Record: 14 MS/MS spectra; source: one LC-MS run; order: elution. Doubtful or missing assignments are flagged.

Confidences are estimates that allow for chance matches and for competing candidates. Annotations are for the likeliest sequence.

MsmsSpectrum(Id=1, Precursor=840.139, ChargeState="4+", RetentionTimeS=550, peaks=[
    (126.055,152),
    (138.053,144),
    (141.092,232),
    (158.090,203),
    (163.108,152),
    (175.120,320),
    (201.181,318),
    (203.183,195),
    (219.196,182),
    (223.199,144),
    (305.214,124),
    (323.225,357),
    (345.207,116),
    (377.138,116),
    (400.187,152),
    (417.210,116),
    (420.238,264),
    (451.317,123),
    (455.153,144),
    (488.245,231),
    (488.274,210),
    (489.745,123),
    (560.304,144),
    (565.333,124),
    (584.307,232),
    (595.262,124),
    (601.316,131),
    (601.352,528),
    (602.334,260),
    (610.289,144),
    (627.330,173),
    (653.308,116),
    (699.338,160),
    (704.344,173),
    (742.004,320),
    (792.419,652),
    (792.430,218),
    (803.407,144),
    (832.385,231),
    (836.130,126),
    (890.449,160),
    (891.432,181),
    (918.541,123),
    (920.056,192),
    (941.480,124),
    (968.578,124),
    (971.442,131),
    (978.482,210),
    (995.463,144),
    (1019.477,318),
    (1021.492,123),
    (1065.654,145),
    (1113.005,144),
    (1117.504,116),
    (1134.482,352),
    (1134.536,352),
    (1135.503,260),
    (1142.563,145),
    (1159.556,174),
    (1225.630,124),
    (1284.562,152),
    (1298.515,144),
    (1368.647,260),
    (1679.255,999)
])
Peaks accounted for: 175.120 y_1 +R; 601.352 y_5; 803.407 y_7 +SD; 890.449 y_8 +S; 1019.477 y_9 +E; 1134.482 y_10 +D; 420.238 b_1 +(itraq8)-D; 792.419 b_4 +RTD; 978.482 b_6 +GE; 489.745 b_6^2; 1368.647 b_9 +FQD; 158.090 y_1-NH3; 400.187 y_3-NH3; 584.307 y_5-NH3; 699.338 y_6-NH3; 305.214 intact tag
Peptide: (itraq8)-DRTDGEFQDNNLRENNDESSDIAQNR picked at isotope +1 [weak]; else (itraq8)-DRTDGEFQDNNLREN(deam)NDESSDIAQNR [very weak]; else (itraq8)-DRTDGEFQDNNLRENN(deam)DESSDIAQNR [very weak]; else (itraq8)-DRTDGEFQDN(deam)NLRENNDESSDIAQNR [very weak]
Measured neutral mass: 3356.527 Da (M+1 peak)

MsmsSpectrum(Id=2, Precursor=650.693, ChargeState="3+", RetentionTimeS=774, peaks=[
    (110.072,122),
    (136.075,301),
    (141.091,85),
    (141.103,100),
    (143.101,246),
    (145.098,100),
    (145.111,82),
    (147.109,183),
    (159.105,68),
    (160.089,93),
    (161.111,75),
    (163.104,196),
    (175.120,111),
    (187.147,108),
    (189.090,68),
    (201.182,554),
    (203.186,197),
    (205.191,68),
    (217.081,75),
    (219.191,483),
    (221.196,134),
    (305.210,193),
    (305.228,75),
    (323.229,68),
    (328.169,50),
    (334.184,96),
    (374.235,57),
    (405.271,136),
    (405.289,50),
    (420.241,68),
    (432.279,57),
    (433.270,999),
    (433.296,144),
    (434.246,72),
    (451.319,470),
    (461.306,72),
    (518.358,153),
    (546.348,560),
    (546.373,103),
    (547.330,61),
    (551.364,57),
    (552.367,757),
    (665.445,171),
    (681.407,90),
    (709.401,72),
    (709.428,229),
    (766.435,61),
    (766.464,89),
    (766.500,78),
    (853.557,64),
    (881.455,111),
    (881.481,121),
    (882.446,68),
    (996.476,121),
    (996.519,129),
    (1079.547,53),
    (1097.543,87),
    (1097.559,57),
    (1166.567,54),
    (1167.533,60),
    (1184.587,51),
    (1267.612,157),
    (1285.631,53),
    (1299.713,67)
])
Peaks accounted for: 451.319 y_1 +K(itraq8); 552.367 y_2 +T; 665.445 y_3 +I; 766.500 y_4 +T; 433.270 b_1 +(itraq8)-Q; 546.348 b_2 +L; 709.428 b_3 +Y; 766.435 b_4 +G; 881.455 b_5 +D; 996.476 b_6 +N(deam); 1097.543 b_7 +T; 1184.587 b_8 +S; 1285.631 b_9 +T; 1079.547 b_7-H2O; 1166.567 b_8-H2O; 1167.533 b_8-NH3; 1267.612 b_9-H2O; 405.271 a_1; 518.358 a_2; 217.081 int N(deam)T; 136.075 imm(Y)
Peptide: (itraq8)-QLYGDN(deam)TSTITK(itraq8) [strong]
Calculated mass: 1949.0567 Da
Cleavages seen: 11 of 11
Measured neutral mass: 1949.057 Da

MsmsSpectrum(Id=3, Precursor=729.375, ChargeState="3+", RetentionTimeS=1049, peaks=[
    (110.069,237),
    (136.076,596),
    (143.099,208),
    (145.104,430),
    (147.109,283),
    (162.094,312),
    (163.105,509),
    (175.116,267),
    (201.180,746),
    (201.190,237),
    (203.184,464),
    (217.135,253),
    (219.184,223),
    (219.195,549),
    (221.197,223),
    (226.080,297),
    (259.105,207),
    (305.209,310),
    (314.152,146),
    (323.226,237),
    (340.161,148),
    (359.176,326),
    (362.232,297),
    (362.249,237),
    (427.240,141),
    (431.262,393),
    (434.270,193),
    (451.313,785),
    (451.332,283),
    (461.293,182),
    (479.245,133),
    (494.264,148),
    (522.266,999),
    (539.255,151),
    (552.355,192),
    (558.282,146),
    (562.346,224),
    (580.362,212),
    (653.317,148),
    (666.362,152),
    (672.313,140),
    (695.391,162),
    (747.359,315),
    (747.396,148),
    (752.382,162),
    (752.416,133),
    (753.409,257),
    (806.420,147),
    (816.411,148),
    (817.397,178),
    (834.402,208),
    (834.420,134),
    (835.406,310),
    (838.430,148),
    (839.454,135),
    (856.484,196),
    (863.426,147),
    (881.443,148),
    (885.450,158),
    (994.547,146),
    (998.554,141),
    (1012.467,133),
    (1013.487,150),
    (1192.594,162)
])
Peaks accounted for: 451.313 y_1 +K(itraq8); 580.362 y_2 +E; 695.391 y_3 +N(deam); 752.416 y_4 +G; 881.443 y_5 +E; 994.547 y_6 +I; 362.232 b_1 +(itraq8)-G; 522.266 b_2 +C(cam); 834.402 b_5 +PQS; 1192.594 b_8 +PFN; 562.346 y_2-H2O; 863.426 y_5-H2O; 816.411 b_5-H2O; 817.397 b_5-NH3; 494.264 a_2; 806.420 a_5
Peptide: (itraq8)-GC(cam)PQSPFNIEGN(deam)EK(itraq8) [very strong]
Calculated mass: 2185.0935 Da
Cleavages seen: 9 of 13
Measured neutral mass: 2185.103 Da

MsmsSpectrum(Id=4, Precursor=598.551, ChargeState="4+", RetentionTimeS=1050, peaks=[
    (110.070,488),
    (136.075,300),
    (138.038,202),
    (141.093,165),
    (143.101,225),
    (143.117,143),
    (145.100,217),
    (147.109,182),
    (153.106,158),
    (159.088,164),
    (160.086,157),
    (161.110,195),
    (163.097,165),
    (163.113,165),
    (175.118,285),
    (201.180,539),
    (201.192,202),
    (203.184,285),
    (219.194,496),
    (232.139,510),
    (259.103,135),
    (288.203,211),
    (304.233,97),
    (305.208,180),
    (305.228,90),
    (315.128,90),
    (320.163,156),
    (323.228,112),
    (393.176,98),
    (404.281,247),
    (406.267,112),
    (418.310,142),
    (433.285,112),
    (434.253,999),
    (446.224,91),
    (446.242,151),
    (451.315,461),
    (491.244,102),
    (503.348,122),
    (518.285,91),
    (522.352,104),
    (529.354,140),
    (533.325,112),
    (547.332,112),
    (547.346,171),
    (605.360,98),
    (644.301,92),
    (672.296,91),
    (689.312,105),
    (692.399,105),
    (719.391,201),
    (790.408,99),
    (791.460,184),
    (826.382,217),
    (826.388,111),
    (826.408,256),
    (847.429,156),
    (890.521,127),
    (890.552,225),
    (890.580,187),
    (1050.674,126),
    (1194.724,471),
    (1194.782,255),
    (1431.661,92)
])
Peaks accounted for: 175.118 y_1 +R; 232.139 y_2 +G; 446.242 y_4 +VD; 689.312 y_6 +QD; 826.382 y_7 +H; 1431.661 y_13; 434.253 b_1 +(itraq8)-E; 547.346 b_2 +I; 719.391 b_4 +N(deam)G; 672.296 y_6-NH3; 406.267 a_1; 393.176 int SSFA; 110.070 imm(H)
Peptide: (itraq8)-EIN(deam)GAGINSSFAVHQDVDGR [strong]
Calculated mass: 2390.1769 Da
Cleavages seen: 9 of 19
Measured neutral mass: 2390.175 Da

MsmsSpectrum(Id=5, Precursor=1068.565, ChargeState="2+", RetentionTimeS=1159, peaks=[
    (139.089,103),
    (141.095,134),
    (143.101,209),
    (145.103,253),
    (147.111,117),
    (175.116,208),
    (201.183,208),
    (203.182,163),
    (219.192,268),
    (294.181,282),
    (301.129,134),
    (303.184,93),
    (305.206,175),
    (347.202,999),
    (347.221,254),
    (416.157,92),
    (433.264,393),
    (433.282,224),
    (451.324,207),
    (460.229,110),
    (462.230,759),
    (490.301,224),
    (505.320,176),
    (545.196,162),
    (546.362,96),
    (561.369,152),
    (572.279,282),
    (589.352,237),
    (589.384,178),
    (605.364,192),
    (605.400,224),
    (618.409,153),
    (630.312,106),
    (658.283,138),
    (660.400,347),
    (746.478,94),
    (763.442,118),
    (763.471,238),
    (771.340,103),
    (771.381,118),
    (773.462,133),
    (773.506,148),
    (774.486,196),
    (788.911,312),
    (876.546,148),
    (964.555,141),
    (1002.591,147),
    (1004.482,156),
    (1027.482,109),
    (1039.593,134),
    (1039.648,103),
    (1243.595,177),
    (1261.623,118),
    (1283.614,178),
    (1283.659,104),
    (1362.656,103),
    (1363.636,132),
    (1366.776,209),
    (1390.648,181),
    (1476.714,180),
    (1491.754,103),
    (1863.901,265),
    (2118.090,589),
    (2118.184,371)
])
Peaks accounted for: 175.116 y_1 +R; 347.202 y_3 +TA; 462.230 y_4 +N(deam); 1004.482 y_9; 1261.623 y_11 +QE; 1362.656 y_12 +T; 433.264 b_1 +(itraq8)-Q; 490.301 b_2 +G; 589.352 b_3 +V; 660.400 b_4 +A; 1002.591 b_7 +ITQ; 1243.595 y_11-H2O; 561.369 a_3
Peptide: (itraq8)-QGVAITQENSLLDN(deam)TAR picked at isotope +1 [weak]; else (itraq8)-QGVAITQEN(deam)SLLDN(deam)TAR [very weak]; else (itraq8)-QGVAITQ(deam)ENSLLDN(deam)TAR [very weak]
Measured neutral mass: 2135.115 Da (M+1 peak)

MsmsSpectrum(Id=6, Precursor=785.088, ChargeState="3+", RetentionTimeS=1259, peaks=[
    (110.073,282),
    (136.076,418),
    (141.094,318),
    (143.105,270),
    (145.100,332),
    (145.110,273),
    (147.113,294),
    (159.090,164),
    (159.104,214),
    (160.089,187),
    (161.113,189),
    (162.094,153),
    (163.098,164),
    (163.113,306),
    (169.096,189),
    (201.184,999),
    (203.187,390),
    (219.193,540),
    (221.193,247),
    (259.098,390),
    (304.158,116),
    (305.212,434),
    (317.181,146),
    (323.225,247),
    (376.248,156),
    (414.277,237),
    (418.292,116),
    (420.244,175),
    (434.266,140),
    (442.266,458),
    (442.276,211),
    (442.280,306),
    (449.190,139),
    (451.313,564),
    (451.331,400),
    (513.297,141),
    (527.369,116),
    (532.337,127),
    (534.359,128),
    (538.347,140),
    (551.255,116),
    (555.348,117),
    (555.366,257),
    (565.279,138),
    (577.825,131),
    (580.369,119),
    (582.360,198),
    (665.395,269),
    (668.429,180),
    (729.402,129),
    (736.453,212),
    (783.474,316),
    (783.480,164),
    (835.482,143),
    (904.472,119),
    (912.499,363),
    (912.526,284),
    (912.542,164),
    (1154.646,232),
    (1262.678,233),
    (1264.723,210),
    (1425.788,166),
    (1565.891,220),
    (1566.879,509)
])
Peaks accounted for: 451.313 y_1 +K(itraq8); 582.360 y_2 +M; 729.402 y_3 +M(ox); 442.276 b_1 +(itraq8)-H; 555.348 b_2 +I; 668.429 b_3 +L; 783.474 b_4 +D; 912.499 b_5 +E; 513.297 b_6^2 +I; 1154.646 b_7 +E; 577.825 b_7^2; 665.395 y_3-CH4SO; 414.277 a_1; 527.369 a_2; 110.073 imm(H); 305.212 intact tag
Peptide: (itraq8)-HILDEIENGGPAAM(ox)MK(itraq8) picked at isotope +3 [moderate]; else (itraq8)-HILDEIEN(deam)GGPAAM(ox)MK(itraq8) picked at isotope +2 [very weak]
Measured neutral mass: 2352.242 Da (M+3 peak)

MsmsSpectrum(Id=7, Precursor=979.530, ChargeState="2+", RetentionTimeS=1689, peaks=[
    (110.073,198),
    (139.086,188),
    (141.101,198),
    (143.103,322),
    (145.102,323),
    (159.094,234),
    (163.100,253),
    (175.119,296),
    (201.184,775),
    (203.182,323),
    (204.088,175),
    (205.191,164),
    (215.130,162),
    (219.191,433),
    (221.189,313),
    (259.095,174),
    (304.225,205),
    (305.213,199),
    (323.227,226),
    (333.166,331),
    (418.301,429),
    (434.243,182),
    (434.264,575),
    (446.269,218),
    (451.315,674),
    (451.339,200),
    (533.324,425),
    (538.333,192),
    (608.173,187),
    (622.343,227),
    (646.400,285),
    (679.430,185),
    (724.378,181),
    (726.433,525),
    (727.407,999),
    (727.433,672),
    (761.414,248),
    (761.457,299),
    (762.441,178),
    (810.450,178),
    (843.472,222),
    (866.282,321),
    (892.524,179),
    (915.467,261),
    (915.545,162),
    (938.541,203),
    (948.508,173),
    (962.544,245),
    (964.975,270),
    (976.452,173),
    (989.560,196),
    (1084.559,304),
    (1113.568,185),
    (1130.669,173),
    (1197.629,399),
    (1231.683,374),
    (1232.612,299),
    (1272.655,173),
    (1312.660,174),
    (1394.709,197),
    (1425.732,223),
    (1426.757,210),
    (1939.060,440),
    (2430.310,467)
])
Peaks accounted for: 175.119 y_1 +R; 726.433 y_7; 1084.559 y_10 +N(deam)QD; 1197.629 y_11 +I; 1312.660 y_12 +D; 1425.732 y_13 +I; 533.324 b_2 +(itraq8)-EV; 646.400 b_3 +I; 989.560 b_6 +DIN(deam); 1232.612 b_8 +QD; 305.213 intact tag
Peptide: (itraq8)-EVIDIN(deam)QDPLGVQGR [strong]; else (itraq8)-EVIDINQDPLGVQ(deam)GR [very weak]; else (itraq8)-EVIDINQ(deam)DPLGVQGR [very weak]
Calculated mass: 1957.0423 Da
Cleavages seen: 7 of 14
Measured neutral mass: 1957.045 Da

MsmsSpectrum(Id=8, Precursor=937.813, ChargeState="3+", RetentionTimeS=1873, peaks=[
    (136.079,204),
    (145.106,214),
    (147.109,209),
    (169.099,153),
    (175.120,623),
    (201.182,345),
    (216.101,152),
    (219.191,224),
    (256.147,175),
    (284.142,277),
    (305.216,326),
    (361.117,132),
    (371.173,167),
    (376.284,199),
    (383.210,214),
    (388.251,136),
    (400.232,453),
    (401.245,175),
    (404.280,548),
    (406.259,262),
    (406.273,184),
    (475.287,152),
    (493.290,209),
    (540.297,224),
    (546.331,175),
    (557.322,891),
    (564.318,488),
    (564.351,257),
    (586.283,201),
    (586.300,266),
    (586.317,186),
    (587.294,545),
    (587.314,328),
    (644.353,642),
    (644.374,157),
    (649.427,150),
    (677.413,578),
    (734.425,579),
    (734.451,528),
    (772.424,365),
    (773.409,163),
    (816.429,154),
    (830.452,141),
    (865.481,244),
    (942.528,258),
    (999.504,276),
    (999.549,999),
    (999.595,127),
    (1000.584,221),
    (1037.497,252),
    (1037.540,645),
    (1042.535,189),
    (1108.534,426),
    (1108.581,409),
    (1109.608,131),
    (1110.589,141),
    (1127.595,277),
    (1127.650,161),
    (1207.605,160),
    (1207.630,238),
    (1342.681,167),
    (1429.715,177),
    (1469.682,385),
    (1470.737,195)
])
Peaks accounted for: 175.120 y_1 +R; 557.322 y_4 +PWV; 644.353 y_5 +S; 772.424 y_6 +Q; 942.528 y_8 +GL; 999.549 y_9 +G; 1127.595 y_10 +Q; 1342.681 y_12 +SQ; 1429.715 y_13 +S; 406.259 b_1 +(itraq8)-T; 493.290 b_2 +S; 564.318 b_3 +A; 677.413 b_4 +L; 734.425 b_5 +G; 865.481 b_6 +M; 1037.540 b_8 +GD; 1108.581 b_9 +A; 1207.630 b_10 +V; 540.297 y_4-NH3; 1110.589 y_10-NH3; 475.287 b_2-H2O; 284.142 int PW; 361.117 int GMGD; 371.173 int SPW; 383.210 int PWV
Peptide: (itraq8)-TSALGMGDAVSSSSQQGGLQSPWVR picked at isotope +1 [very strong]
Calculated mass: 2809.3972 Da
Cleavages seen: 18 of 24
Measured neutral mass: 2810.417 Da (M+1 peak)

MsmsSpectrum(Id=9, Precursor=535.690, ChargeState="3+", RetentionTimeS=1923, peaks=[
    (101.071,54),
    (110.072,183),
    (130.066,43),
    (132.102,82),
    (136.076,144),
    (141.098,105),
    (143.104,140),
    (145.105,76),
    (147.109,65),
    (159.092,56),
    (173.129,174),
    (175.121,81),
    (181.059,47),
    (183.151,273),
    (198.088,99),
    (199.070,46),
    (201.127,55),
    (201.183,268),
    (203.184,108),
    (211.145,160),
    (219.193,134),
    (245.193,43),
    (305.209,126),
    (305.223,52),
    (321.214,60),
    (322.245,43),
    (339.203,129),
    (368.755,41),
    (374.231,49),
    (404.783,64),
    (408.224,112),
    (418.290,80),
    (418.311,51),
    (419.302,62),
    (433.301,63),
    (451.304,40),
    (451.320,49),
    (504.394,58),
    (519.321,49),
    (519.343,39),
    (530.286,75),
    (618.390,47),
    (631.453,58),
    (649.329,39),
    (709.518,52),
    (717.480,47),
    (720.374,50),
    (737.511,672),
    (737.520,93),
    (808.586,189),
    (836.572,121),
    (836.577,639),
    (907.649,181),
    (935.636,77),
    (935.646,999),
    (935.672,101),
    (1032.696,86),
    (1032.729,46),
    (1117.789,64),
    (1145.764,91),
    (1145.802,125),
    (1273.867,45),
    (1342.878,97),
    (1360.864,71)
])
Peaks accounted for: 132.102 y_1 +L; 737.511 b_1 +(itraq8)-K(itraq8); 836.577 b_2 +V; 935.646 b_3 +V; 1032.696 b_4 +P; 1145.802 b_5 +I; 1273.867 b_6 +Q; 1360.864 b_7 +S; 1342.878 b_7-H2O; 709.518 a_1; 808.586 a_2; 907.649 a_3; 1117.789 a_5; 211.145 int PI; 339.203 int PIQ; 101.071 imm(Q); 305.209 intact tag
Peptide: (itraq8)-K(itraq8)VVPIQSLL [very strong]
Calculated mass: 1604.0486 Da
Cleavages seen: 8 of 8
Measured neutral mass: 1604.048 Da
Specificity: one end was not made by the enzyme

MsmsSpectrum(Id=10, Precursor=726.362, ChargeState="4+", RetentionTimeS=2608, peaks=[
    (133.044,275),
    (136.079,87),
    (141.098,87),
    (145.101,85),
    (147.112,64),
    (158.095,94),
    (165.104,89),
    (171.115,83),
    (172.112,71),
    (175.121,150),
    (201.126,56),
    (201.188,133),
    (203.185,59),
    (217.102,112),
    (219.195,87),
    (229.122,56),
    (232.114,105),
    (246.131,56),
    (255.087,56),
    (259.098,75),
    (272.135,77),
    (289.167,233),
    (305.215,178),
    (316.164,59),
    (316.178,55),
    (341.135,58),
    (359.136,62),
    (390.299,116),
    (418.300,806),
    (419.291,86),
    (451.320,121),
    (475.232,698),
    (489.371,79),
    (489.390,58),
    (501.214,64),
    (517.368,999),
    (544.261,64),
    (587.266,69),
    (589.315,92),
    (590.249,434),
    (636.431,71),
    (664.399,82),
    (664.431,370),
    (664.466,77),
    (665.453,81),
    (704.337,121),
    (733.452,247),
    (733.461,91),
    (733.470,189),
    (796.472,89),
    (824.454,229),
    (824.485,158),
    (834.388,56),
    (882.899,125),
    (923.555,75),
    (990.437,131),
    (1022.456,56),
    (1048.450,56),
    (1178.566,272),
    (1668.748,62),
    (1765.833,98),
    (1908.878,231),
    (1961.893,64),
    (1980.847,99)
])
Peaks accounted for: 175.121 y_1 +R; 289.167 y_3 +GG; 475.232 y_5 +GE; 590.249 y_6 +N(deam); 1178.566 y_11; 834.388 y_15^2; 882.899 y_16^2 +P; 1908.878 y_18 +GS; 990.437 y_19^2 +A; 418.300 b_1 +(itraq8)-L; 517.368 b_2 +V; 664.431 b_3 +F; 824.454 b_4 +C(cam); 923.555 b_5 +V; 158.095 y_1-NH3; 272.135 y_3-NH3; 1048.450 y_10-NH3; 1961.893 y_19-H2O; 390.299 a_1; 489.371 a_2; 636.431 a_3; 796.472 a_4; 171.115 int VA; 201.126 int LD-CO; 229.122 int LD; 133.044 imm(C(cam)); 305.215 intact tag
Peptide: (itraq8)-LVFC(cam)VAGSPTC(cam)LDIGRFDN(deam)GEGGR [very strong]
Calculated mass: 2901.4056 Da
Cleavages seen: 13 of 23
Measured neutral mass: 2901.419 Da

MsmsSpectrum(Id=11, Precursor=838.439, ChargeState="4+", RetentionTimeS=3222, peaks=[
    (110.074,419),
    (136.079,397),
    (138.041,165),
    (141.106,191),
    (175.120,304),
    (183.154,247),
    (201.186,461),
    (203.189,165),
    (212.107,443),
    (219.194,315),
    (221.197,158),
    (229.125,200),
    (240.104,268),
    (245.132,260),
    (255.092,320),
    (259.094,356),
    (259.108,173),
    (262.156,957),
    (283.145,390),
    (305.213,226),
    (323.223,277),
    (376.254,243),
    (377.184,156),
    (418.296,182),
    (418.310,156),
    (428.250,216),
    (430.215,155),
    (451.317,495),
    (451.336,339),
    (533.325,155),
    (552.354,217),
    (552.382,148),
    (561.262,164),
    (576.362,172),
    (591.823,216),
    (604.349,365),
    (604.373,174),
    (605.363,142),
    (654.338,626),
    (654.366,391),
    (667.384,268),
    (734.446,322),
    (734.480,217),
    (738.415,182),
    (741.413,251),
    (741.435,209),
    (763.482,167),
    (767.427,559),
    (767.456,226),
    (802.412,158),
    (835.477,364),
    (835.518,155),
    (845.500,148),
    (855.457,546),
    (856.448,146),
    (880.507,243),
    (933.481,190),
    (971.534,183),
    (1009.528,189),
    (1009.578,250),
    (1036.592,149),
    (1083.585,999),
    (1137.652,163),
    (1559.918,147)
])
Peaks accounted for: 451.317 y_1 +K(itraq8); 667.384 y_3 +N(deam)T; 835.477 y_5 +PA; 376.254 b_1 +(itraq8)-A; 654.338 b_3 +YD; 767.427 b_4 +L; 880.507 b_5 +L; 305.213 intact tag
Peptide: (itraq8)-AYDLLEQTPNAFMLQQFSNPAN(deam)TK(itraq8) [strong]
Calculated mass: 3349.7114 Da
Cleavages seen: 7 of 23
Measured neutral mass: 3349.727 Da

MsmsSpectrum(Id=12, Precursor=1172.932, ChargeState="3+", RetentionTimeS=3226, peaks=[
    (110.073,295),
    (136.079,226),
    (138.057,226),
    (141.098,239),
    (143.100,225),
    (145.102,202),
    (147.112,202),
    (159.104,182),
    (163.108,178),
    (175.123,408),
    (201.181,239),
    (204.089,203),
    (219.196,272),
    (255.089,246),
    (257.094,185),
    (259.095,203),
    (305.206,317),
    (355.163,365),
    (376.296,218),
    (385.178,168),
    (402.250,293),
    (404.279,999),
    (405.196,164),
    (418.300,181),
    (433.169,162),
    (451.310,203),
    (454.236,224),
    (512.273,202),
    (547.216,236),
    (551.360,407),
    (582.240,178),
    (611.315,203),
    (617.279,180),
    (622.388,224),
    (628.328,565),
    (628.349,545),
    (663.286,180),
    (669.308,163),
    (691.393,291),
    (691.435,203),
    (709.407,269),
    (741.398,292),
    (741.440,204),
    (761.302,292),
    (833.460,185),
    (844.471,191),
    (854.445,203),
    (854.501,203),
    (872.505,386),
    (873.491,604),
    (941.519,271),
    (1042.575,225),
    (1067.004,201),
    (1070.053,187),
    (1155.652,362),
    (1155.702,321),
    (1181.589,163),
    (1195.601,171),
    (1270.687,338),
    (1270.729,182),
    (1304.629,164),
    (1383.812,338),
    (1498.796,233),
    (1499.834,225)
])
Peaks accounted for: 402.250 y_3 +QVR; 628.349 y_5 +PE; 741.440 y_6 +L; 941.519 y_8 +TV; 1042.575 y_9 +T; 1155.652 y_10 +L; 1270.687 y_11 +D; 1498.796 y_13 +DI; 404.279 b_1 +(itraq8)-V; 551.360 b_2 +F; 622.388 b_3 +A; 709.407 b_4 +S; 1304.629 b_9; 1067.004 b_16^2; 611.315 y_5-NH3; 741.398 y_13-NH3^2; 691.393 b_4-H2O; 433.169 int YPN(deam)G; 547.216 int PN(deam)GYN; 110.073 imm(H); 136.079 imm(Y)
Peptide: (itraq8)-VFASYPN(deam)GYNVDFTHDIDLTTVLPEQVR picked at isotope +1 [strong]
Calculated mass: 3514.7563 Da
Cleavages seen: 14 of 27
Measured neutral mass: 3515.774 Da (M+1 peak)

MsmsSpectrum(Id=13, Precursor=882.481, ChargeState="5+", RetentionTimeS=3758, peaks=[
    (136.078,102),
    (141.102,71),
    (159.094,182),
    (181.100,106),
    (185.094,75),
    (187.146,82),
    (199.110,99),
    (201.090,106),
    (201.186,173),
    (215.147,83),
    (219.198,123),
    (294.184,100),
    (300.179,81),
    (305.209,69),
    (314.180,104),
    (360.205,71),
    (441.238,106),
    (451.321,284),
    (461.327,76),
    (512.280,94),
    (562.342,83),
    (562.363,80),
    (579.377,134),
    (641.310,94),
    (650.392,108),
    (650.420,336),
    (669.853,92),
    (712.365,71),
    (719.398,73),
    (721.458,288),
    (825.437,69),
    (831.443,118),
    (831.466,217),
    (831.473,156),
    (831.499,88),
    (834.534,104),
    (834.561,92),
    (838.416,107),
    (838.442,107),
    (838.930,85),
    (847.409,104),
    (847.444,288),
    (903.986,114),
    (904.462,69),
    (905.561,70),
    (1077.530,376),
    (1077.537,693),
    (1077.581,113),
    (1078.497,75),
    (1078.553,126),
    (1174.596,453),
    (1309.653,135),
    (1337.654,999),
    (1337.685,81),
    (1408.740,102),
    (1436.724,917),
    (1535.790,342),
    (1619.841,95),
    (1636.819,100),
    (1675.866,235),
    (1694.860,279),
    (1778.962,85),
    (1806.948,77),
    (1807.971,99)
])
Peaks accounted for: 451.321 y_1 +K(itraq8); 579.377 y_2 +Q; 650.420 y_3 +A; 721.458 y_4 +A; 834.534 y_5 +L; 905.561 y_6 +A; 831.466 b_5; 1077.530 b_7 +MD; 1174.596 b_8 +P; 1337.654 b_9 +Y; 1436.724 b_10 +V; 1535.790 b_11 +V; 1636.819 b_12 +T; 847.444 b_13^2 +G; 1806.948 b_14 +L; 903.986 b_14^2; 562.342 y_2-NH3; 1619.841 b_12-NH3; 1675.866 b_13-H2O; 838.416 b_13-H2O^2; 838.930 b_13-NH3^2; 1309.653 a_9; 1778.962 a_14; 181.100 int PT-H2O; 199.110 int PT; 201.090 int AE; 441.238 int EPTL; 136.078 imm(Y); 159.094 imm(W)
Peptide: (itraq8)-RPASN(deam)MDPYVVTGLLAETTLLWEPTLEAEALAAQK(itraq8) [weak]; else (itraq8)-R(cit)PASNMDPYVVTGLLAETTLLWEPTLEAEALAAQK(itraq8) [weak]
Measured neutral mass: 4407.369 Da

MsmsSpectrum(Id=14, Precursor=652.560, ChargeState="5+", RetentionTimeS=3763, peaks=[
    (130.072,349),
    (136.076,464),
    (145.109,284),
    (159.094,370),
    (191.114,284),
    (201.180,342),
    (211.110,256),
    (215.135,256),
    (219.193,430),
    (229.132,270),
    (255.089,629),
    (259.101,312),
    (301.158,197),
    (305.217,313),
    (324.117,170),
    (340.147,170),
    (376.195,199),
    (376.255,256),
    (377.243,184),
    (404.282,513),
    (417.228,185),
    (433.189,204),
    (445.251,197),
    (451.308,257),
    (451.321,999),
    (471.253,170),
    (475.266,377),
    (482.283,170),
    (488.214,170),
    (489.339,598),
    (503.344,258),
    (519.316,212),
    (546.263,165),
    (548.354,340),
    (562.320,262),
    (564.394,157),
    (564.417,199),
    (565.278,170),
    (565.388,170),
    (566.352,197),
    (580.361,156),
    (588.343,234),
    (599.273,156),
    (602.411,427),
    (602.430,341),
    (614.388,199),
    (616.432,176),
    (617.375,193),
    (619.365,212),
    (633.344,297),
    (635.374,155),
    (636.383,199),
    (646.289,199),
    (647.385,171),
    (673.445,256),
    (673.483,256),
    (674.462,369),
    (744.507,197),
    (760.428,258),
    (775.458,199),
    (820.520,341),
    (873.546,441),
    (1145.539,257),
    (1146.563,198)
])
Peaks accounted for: 451.321 y_1 +K(itraq8); 566.352 y_2 +N(deam); 376.255 b_1 +(itraq8)-A; 489.339 b_2 +L; 602.411 b_3 +I; 673.445 b_4 +A; 744.507 b_5 +A; 873.546 b_6 +E; 635.374 y_3-H2O; 136.076 imm(Y); 305.217 intact tag
Peptide: (itraq8)-ALIAAEYVGVQVELAPNFEMGVSN(deam)K(itraq8) [weak]
Measured neutral mass: 3257.764 Da

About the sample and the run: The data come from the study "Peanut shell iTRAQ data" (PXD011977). This one is from Arachis hypogaea. Conditions of this sample: run type: fraction series; material: shell; extract: high-pH reversed-phase peptide fraction; itraq channels: mixed treatment conditions. Digestion was done with trypsin. These spectra were measured on TripleTOF 5600.